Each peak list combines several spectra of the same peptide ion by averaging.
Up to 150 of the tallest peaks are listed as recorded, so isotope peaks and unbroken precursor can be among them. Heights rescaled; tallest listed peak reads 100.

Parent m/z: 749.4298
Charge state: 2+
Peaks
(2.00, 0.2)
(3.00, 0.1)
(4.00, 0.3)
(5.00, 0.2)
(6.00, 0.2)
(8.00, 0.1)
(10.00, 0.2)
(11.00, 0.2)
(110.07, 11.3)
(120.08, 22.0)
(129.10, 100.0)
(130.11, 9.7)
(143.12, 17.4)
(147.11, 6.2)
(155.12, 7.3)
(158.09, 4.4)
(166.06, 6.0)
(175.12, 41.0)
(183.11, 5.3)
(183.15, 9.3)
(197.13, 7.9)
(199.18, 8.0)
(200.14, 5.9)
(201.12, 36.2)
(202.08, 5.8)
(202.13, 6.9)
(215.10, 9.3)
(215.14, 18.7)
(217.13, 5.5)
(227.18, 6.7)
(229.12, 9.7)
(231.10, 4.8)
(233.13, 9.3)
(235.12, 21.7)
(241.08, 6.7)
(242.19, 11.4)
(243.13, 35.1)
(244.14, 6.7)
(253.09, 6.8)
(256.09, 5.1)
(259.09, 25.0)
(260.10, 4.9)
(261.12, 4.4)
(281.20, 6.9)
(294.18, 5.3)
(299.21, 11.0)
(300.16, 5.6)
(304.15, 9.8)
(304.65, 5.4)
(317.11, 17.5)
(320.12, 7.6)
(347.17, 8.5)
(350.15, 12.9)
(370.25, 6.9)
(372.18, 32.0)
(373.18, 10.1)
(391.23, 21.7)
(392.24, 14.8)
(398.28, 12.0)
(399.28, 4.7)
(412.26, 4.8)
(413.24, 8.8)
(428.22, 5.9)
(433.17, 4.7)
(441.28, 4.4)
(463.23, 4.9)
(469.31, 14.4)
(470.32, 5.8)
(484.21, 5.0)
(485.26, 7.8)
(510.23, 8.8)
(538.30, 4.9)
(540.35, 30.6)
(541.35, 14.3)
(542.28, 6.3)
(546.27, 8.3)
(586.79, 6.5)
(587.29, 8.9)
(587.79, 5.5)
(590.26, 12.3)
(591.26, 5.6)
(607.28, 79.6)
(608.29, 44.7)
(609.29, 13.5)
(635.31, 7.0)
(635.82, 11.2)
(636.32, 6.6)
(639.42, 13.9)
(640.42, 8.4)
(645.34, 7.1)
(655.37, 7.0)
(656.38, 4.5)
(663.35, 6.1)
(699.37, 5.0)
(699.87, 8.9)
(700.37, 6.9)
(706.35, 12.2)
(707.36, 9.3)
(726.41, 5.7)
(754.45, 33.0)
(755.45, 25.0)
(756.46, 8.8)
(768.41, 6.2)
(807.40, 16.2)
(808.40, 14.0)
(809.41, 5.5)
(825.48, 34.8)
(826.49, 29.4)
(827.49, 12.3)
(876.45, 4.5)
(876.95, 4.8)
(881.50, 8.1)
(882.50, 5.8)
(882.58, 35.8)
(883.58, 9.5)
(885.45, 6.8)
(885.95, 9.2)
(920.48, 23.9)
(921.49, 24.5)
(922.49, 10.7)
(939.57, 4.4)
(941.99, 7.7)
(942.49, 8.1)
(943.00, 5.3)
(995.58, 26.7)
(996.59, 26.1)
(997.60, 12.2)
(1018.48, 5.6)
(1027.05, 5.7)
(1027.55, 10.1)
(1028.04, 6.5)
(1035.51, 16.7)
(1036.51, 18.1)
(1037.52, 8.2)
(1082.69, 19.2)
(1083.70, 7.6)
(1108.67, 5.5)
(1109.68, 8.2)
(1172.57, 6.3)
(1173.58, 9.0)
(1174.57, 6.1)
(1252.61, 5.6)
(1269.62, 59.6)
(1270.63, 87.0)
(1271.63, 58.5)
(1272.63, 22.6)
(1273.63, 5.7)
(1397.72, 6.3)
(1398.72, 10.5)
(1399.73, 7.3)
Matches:
1. KAVVAAVDALGLLEE, probability 0.99
Elemental formula: C67H116N16O22; Calculated monoisotopic mass: 1496.8450 Da; Intensity explained: 23%; Bonds covered: 10 of 14; Protein's organism: Escherichia coli; Stretches of unproven order: K1-A2, L10-G11, L13-E15
What each peak is: 825.48 is b9, 754.45 is b8, 372.18 is y3-H2O, 540.35 is b6, 826.49 is b9 iso1, 995.58 is b11, 996.59 is b11 iso1, 755.45 is b8 iso1, 259.09 is y2-H2O, 469.31 is b5, 541.35 is b6 iso1, 639.42 is b7, 827.49 is b9 iso2, 997.60 is b11 iso2, 398.28 is b4, 299.21 is b3, 373.18 is y3-H2O iso1, 413.24 is b9++, 756.46 is b8 iso2, 640.42 is b7 iso1, 485.26 is y4-H2O, 281.20 is b3-H2O, 542.28 is y5-H2O, 200.14 is b2, 470.32 is b5 iso1, 300.16 is int. DAL, 1108.67 is b12, 183.11 is b2-NH3, 260.10 is y2-H2O iso1, 399.28 is b4 iso1

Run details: The biological source of the sample is Escherichia coli. Fragmentation type: HCD.